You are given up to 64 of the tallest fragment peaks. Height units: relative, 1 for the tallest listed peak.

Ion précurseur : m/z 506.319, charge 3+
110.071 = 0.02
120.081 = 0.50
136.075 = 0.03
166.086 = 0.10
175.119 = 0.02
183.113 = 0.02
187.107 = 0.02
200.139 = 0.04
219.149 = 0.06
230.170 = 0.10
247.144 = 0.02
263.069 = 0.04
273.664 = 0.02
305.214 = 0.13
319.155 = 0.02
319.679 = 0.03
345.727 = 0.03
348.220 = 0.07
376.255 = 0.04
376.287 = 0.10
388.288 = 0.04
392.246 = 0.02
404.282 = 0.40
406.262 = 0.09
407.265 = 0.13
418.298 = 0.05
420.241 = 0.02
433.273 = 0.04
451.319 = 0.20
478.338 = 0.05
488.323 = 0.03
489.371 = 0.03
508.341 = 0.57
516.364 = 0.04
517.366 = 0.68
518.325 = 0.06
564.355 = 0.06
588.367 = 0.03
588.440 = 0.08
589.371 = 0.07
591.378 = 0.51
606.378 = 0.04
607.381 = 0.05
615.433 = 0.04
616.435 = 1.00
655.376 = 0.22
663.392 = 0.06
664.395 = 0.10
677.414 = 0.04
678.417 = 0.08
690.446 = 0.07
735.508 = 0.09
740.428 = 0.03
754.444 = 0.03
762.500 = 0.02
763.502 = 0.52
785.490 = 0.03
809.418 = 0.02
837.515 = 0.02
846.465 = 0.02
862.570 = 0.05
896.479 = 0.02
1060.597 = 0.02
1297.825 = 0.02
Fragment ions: 451.319 is y1, 508.341 is y2, 655.376 is y3, 754.444 is y4, 404.282 is b1, 517.366 is b2, 616.435 is b3, 763.502 is b4, 862.570 is b5, 591.378 is y3-64, 319.679 is y3-17(2+), 690.446 is y4-64, 837.515 is y5-64, 376.287 is a1, 489.371 is a2, 588.440 is a3, 735.508 is a4, 219.149 is internal VF-28, 247.144 is internal VF, 120.081 is imm(F), 305.214 is whole tag
Likeliest peptide: (+304.21)-VLVFVM(+15.99)GK(+304.21)
How sure: firm, 99%
Modifications: a TMTpro tag on the N-terminus, oxidation on M6 and a TMTpro tag on K8
Backbone bonds with an ion: 7 of 7
Protein match: Profilin-2 (Pfn2, Q9JJV2)
Neutral mass: 1515.935 Da
Order taken from the database: none

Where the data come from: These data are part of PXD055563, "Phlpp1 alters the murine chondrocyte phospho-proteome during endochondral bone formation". Origin (species): Mus musculus. Sample details: material: chondrocytes; extract: total protein (unenriched); fraction: 04. Digestion of the proteins employed trypsin. Which instrument? Orbitrap Fusion Lumos.